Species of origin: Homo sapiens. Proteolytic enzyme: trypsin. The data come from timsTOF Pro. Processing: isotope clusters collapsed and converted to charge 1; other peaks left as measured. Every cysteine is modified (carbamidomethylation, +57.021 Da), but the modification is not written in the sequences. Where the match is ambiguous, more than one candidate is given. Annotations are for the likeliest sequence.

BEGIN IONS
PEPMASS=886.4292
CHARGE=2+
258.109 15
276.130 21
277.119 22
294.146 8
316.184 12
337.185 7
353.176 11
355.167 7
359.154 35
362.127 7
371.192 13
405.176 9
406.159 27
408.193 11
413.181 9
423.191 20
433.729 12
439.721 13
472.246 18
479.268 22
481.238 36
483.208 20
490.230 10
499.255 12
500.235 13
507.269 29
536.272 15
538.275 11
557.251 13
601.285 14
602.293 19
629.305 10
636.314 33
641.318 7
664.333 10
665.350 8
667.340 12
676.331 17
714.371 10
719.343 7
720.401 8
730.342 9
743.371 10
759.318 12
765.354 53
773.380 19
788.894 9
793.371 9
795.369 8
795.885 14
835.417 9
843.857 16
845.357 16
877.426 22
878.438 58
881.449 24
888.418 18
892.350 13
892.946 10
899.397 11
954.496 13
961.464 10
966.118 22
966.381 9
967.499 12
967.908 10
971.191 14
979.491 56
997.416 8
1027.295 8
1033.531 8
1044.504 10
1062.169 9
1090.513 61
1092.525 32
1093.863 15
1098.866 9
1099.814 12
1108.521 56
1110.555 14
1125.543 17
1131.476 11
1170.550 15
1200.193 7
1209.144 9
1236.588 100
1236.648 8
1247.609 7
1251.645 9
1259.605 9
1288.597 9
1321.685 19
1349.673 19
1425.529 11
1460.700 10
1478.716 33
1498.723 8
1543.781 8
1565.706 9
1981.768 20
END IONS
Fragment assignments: y2 +QF (294.15); y3 +E (423.19); y4 +L (536.27); y5 +Q (664.33); y6 +E (793.37); b4 (408.19); b5 +V (507.27); b6 +E (636.31); b7 +E (765.35); b8 +L (878.44); b8²⁺ (439.72); b9 +T (979.49); b10 +E (1108.52); b11 +Q (1236.59); b12 +L (1349.67); b13 +E (1478.72); y2-NH3 (277.12); y3-H2O (405.18); y3-NH3 (406.16); b9-H2O (961.46); b9-H2O²⁺ (481.24); b10-H2O (1090.51); b13-H2O (1460.70); b14-NH3²⁺ (795.37); a12 (1321.69); precursor-H2O²⁺ (877.43); int EQ (258.11); int EQL (371.19); int QLEQ (499.26); int EQLE (500.24)
Assignment: HAQAVEELTEQLEQF [0.99]
Modified residues: none; Formula: C77H118N20O28; Theoretical neutral mass: 1770.8424 Da; Explained intensity: 48%; Backbone bonds with an ion: 10 of 14; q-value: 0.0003; Protein: Myosin-11 (MYH11, P35749); Location: 1201-1215; Measured neutral mass: 1770.844 Da